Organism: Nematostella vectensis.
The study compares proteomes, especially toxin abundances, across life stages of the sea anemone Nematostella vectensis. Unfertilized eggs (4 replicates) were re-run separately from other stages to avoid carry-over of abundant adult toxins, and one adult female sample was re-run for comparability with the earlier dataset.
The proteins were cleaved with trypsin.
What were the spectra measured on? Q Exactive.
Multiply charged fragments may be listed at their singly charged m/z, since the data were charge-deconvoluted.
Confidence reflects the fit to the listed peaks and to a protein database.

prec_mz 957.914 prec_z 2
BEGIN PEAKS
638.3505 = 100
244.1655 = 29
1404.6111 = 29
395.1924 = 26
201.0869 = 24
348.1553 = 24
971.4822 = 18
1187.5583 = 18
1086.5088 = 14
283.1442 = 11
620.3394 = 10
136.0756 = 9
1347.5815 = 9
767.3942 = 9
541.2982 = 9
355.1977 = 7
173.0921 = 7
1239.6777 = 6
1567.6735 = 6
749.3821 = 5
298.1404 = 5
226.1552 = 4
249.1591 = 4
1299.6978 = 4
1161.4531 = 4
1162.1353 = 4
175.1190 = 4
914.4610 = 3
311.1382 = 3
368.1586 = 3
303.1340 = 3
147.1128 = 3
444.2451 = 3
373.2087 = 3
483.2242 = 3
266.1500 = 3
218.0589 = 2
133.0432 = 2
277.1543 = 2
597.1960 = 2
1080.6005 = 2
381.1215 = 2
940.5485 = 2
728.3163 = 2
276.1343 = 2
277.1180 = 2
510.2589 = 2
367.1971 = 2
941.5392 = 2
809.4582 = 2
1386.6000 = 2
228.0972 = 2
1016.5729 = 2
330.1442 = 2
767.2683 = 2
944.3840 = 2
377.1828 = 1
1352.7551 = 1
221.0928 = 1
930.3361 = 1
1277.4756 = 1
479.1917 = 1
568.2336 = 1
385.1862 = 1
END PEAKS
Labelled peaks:
147.1128 → y1 +K
244.1655 → y2 +P
373.2087 → y3 +E
444.2451 → y4 +A
541.2982 → y5 +P
638.3505 → y6 +P
767.3942 → y7 +E
914.4610 → y8 +F
971.4822 → y9 +G
1086.5088 → y10 +D
1187.5583 → y11 +T
1347.5815 → y12 +C(cam)
1404.6111 → y13 +G
1567.6735 → y14 +Y
201.0869 → b2 +AE
348.1553 → b3 +F
1277.4756 → b11
226.1552 → y2-H2O
355.1977 → y3-H2O
620.3394 → y6-H2O
749.3821 → y7-H2O
1386.6000 → y13-H2O
330.1442 → b3-H2O
173.0921 → a2
218.0589 → internal GC(cam)
221.0928 → internal YG
266.1500 → internal PPA
277.1180 → internal EF
283.1442 → internal FY-CO
298.1404 → internal PAE
311.1382 → internal FY
368.1586 → internal FYG
381.1215 → internal YGC(cam)
395.1924 → internal EPPA
133.0432 → immonium C(cam)
136.0756 → immonium Y
Best hit: AEFYGC(cam)TDGFEPPAEPK
Confidence: very strong, 99%
Molecular formula: C86H119N19O29S | Theoretical neutral mass: 1913.8142 Da | Share of listed intensity explained: 86% | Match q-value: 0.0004 | From protein: Uncharacterized protein (NEMVEDRAFT_v1g247592, A7SV43) | Organism: Nematostella vectensis | Order taken from the database: A1-E2